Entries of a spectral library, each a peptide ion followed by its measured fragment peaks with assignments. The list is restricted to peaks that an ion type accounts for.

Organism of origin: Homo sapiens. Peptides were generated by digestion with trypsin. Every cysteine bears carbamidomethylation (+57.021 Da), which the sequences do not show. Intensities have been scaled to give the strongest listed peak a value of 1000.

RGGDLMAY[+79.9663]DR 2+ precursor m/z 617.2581
mass=290.143;height=44 [y2]
mass=386.178;height=384 [b4]
mass=430.099;height=87 [int(AY[+79.9663]D)]
mass=499.257;height=170 [b5]
mass=516.150;height=106 [y3-NH3]
mass=533.174;height=71 [y3]
mass=568.265;height=201 [precursor-H3PO4²⁺]
mass=587.183;height=75 [y4-NH3]
mass=604.215;height=54 [y4]
mass=608.251;height=458 [precursor-H2O²⁺]
mass=608.745;height=1000 [precursor-NH3²⁺]
mass=630.304;height=242 [b6]
mass=701.344;height=117 [b7]
mass=735.248;height=113 [y5]
mass=848.338;height=446 [y6]
mass=1020.378;height=100 [y8]
mass=1059.395;height=188 [b9]
mass=1077.412;height=177 [y9]
Confidence: 0.99